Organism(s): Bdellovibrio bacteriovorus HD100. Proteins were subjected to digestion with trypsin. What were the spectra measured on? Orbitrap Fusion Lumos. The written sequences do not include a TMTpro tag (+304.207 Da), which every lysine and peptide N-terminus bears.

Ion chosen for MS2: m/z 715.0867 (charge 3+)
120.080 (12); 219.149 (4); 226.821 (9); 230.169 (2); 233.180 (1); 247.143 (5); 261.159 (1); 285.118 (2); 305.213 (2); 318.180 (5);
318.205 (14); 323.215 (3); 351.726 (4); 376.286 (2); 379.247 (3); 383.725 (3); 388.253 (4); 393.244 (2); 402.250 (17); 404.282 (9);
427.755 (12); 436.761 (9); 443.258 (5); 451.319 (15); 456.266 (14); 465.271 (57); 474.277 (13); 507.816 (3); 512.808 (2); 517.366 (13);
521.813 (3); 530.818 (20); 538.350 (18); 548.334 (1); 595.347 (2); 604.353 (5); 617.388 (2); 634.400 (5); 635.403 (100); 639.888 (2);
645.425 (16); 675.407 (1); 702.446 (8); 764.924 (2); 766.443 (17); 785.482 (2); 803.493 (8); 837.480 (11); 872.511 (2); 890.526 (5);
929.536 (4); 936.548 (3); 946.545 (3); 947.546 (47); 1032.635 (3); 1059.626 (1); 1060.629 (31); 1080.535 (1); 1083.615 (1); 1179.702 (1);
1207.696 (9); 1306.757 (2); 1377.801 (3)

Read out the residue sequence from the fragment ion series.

At charge 3+, a precursor m/z of 715.0867 gives a neutral mass of 2142.238 Da.

y series | from C-terminus | start H2O + H+ (19.018):
y1 451.319: +432.301 = K(+304.21)
y2 538.350: +87.031 = S
y3 635.403: +97.053 = P
y4 766.443: +131.040 = M
y5 837.480: +71.037 = A
y6 936.548: +99.068 = V
y7 1083.615: +147.067 = F
Spacing between the final y ion and MH+: 1059.63 = a gap that this step does not resolve

b series, reading in from the N-terminus, initial value a proton (1.007):
b1 404.282: +403.275 = V with the terminal +304.21
b2 517.366: +113.084 = L/I
b3 645.425: +128.059 = Q
b4 702.446: +57.021 = G
b5 803.493: +101.047 = T
b6 890.526: +87.033 = S
b7 947.546: +57.020 = G
b8 1060.629: +113.083 = L/I
b9 1207.696: +147.067 = F
b10 1306.757: +99.061 = V
b11 1377.801: +71.044 = A

The match is VIQGTSGLFVAMPSK (calculated mass 2142.237 Da). The ladders do not distinguish L from I.

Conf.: confident
Labelled peaks:
451.319	y1
538.350	y2
635.403	y3
318.205	y3^2
766.443	y4
383.725	y4^2
837.480	y5
936.548	y6
1083.615	y7
404.282	b1
517.366	b2
645.425	b3
702.446	b4
803.493	b5
890.526	b6
947.546	b7
1060.629	b8
1207.696	b9
1306.757	b10
1377.801	b11
617.388	y3-18
785.482	b5-18
872.511	b6-18
929.536	b7-18
376.286	a1
1032.635	a8
1179.702	a9
219.149	internal-FV-28
247.143	internal-FV
261.159	internal-LF
318.180	internal-GLF
120.080	imm(F)
305.213	tag ion